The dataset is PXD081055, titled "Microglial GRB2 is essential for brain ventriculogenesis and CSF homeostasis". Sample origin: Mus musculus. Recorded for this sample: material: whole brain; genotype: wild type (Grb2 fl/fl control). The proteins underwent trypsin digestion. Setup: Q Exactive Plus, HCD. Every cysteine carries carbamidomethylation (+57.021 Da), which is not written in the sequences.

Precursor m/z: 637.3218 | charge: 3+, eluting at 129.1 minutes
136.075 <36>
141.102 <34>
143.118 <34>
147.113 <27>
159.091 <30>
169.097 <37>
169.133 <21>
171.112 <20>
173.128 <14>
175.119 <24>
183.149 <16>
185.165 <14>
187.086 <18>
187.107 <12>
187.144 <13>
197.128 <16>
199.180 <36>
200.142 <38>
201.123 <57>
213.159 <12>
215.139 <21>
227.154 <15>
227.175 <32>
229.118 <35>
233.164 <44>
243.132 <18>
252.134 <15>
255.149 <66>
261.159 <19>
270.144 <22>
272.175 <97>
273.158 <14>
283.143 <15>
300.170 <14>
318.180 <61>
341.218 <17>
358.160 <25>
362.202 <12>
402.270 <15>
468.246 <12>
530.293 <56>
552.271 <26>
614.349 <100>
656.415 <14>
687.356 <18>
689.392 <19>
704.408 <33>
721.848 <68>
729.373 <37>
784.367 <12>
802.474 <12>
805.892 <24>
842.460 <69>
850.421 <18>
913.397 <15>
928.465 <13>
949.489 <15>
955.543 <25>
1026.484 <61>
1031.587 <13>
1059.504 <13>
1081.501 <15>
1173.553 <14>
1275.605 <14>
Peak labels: 147.11: y(1)+ +K; 362.20: y(4)+ +SGA; 530.29: y(6)+ +PA; 1026.48: y(10)+; 1173.55: y(11)+ +F; 721.85: y(14)++ +PAT; 805.89: y(16)++ +PA; 300.17: b(2)+ +WL; 201.12: y(2)-NH3+; 272.18: a(2)+; 252.13: int PAT-H2O; 270.14: int PAT; 136.08: imm(Y); 159.09: imm(W)
What it could be:
  WLPAPATFPVYDPASGAK with a sodium ion in place of a proton (+21.982 Da); the site is not settled: 40%
Observed mass: 1908.944 Da